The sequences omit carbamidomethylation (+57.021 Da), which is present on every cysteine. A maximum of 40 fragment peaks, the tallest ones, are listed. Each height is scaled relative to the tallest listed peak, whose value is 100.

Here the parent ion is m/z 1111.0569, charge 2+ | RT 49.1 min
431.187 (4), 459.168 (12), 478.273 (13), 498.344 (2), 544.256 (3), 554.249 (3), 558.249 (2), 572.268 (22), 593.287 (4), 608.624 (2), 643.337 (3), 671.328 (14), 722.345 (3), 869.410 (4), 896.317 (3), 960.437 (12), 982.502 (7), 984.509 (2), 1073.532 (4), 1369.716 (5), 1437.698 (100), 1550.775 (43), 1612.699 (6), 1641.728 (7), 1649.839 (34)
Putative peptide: DDDLLVLPTDAALFEDPSFK
Probability correct: 0.90
Modified residues: none
Mass error: +7.0 ppm
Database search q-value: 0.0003
Observed mass: 2220.099 Da
Order not fixed by the main ion series: D1-L4, P8-T9, D10-L13, P17-K20
Fragment matches: 459.168 b4+; 478.273 y4+; 554.249 b5-H2O+; 593.287 y5+; 671.328 b6+; 722.345 y6+; 869.410 y7+; 982.502 b9+; 1437.698 y13+; 1550.775 y14+; 1649.839 y15+

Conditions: Organism of origin: Arabidopsis thaliana. The sample: strain: Col-0; time: 2.5 weeks growth; medium: soil, 16 hour photoperiod. enzyme=trypsin. For these measurements the instrument was Q Exactive.